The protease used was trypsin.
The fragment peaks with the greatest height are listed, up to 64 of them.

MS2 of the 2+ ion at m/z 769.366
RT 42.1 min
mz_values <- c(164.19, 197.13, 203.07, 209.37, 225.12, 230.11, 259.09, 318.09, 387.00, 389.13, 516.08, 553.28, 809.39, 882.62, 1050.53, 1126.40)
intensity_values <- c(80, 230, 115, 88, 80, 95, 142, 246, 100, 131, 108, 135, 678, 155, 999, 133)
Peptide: DSDAVGALGQAYSQR (probable, 90%)
Modified residues: none; Calculated monoisotopic mass: 1536.7168 Da; Matched intensity: 66%; Cleavages seen: 6 of 14; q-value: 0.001
Peak annotations:
- 553.28: y(4)+
- 809.39: y(7)+
- 1050.53: y(10)+
- 203.07: b(2)+
- 318.09: b(3)+
- 389.13: b(4)+